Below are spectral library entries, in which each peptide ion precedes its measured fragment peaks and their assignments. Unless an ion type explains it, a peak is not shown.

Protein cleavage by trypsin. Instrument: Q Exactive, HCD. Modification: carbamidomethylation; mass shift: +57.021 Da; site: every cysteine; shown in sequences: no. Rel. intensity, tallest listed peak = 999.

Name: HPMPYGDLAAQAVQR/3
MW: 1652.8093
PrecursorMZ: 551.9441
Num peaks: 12
136.076 999 imm. Y
175.119 747 y1
286.149 250 y2-NH3
348.149 728 b3-H2O
402.245 421 y3
473.282 950 y4
601.340 432 y5
672.379 852 y6
743.416 432 y7
780.311 317 b7-H2O
798.325 708 b7
911.413 320 b8
Posterior probability: 0.99

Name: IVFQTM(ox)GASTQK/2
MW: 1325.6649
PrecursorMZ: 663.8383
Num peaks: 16
120.081 772 imm. F
129.103 253 y1-H2O
130.086 131 y1-NH3
147.113 200 y1
185.165 999 a2
213.159 546 b2
258.145 90 y2-NH3
276.134 335 FQ internal
463.252 201 y4
591.308 385 y6
738.351 170 y7
775.393 323 b7-H2O
839.392 415 y8
967.464 86 y9
1050.521 281 y10-CH4SO
1114.526 190 y10
Posterior probability: 0.99

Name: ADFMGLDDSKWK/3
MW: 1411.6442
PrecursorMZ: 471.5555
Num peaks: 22
120.081 999 imm. F
129.103 339 y1-H2O
130.087 102 y1-NH3
143.118 369 GL-CO internal
147.113 126 y1
159.077 135 a2
159.091 47 imm. W
171.113 85 GL internal
187.072 138 b2
189.070 53 MG internal
216.134 105 SK internal
235.108 256 DF-CO internal
251.121 249 FM-CO internal
263.103 51 DF internal
279.117 40 FM internal
333.192 136 y2
334.139 46 b3
336.136 53 FMG internal
548.321 114 y4
663.348 72 y5
778.373 200 y6
948.480 256 y8
Posterior probability: 0.99

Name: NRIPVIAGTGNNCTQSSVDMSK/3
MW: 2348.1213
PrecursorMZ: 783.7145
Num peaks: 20
129.102 265 y1-H2O
147.113 233 y1
234.145 559 y2
254.125 217 b2-NH3
271.152 461 b2
356.241 167 a3
365.186 403 y3
384.237 495 b3
480.214 519 y4
552.364 258 a5
580.358 999 b5
665.451 362 a6
666.316 421 y6
693.442 823 b6
753.347 517 y7
764.481 610 b7
821.501 278 b8
864.382 227 y8-NH3
982.459 468 y9
1142.482 170 y10
Posterior probability: 0.99